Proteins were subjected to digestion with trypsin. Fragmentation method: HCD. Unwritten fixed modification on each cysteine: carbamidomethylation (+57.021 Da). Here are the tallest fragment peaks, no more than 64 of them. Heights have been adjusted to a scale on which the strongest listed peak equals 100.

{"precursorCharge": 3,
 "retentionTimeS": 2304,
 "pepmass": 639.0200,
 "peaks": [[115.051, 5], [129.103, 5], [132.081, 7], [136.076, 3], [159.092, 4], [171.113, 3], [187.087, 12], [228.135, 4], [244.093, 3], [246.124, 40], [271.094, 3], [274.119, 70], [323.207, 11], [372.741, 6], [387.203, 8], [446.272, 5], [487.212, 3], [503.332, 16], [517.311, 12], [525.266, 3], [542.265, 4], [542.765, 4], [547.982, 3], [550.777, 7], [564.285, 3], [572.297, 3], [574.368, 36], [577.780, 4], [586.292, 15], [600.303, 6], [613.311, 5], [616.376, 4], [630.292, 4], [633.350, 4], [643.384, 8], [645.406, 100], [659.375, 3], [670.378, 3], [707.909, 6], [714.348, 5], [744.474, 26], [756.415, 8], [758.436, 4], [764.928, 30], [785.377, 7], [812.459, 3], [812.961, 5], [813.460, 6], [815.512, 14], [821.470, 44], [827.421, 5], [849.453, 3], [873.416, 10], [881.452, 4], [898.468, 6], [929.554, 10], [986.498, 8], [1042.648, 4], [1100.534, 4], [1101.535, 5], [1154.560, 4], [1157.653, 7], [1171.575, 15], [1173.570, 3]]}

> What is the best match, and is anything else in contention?
SWINEKDINAVAASLRK (99%)

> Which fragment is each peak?
y4 = 503.332 | y5 = 574.368 | y6 = 645.406 | y6++ = 323.207 | y7 = 744.474 | y7++ = 372.741 | y8 = 815.512 | y9 = 929.554 | y10 = 1042.648 | y12++ = 643.384 | y13++ = 707.909 | y14++ = 764.928 | y15++ = 821.470 | y15+++ = 547.982 | b2 = 274.119 | b3 = 387.203 | b5 = 630.292 | b7 = 873.416 | b8 = 986.498 | b9 = 1100.534 | b9++ = 550.777 | b10 = 1171.575 | b10++ = 586.292 | y1-H2O = 129.103 | y14-NH3++ = 756.415 | y15-H2O++ = 812.459 | y15-NH3++ = 812.961 | b9-NH3++ = 542.265 | b10-NH3 = 1154.560 | b10-NH3++ = 577.780 | a2 = 246.124 | parent-NH3+++ = 633.350 | internal-AV = 171.113 | internal-IN = 228.135 | internal-NE = 244.093 | internal-NEKD = 487.212 | immonium W = 159.092 | b9-NH3++ M+1 = 542.765 | y15-NH3++ M+1 = 813.460 | b9 M+1 = 1101.535